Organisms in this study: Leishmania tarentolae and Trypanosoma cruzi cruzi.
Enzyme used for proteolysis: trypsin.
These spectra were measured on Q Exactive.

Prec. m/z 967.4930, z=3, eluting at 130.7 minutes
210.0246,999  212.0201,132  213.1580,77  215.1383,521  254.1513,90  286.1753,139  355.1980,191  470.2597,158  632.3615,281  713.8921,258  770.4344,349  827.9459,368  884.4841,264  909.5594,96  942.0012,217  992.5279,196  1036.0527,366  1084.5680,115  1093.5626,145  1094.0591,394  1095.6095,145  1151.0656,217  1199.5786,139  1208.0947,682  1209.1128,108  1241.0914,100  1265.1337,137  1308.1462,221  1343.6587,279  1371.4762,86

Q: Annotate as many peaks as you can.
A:
909.5594: y8
632.3615: y11^2 +PQE
713.8921: y12^2 +Y
770.4344: y13^2 +L
827.9459: y14^2 +D
884.4841: y15^2 +I
942.0012: y16^2 +D
992.5279: y17^2 +T
1036.0527: y18^2 +S
1093.5626: y19^2 +D
1151.0656: y20^2 +D
1208.0947: y21^2 +N
1308.1462: y23^2 +SL
1343.6587: y24^2 +A
215.1383: b2 +TL
286.1753: b3 +A
1199.5786: y21-NH3^2
355.1980: b4-H2O

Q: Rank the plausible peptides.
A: TLASLNDDSTDIDLYPQELPRIPASR
Conf.: 0.99
Runners-up: none found

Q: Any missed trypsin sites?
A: Missed cleavage count: 1; located after R21.

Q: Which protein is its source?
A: Small ribosomal subunit protein mS29 (C3747_202g20, A0A2V2VYK7, Trypanosoma cruzi), residues 307 to 332 (shared; other genes: 2).

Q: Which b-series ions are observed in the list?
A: b2 and b3.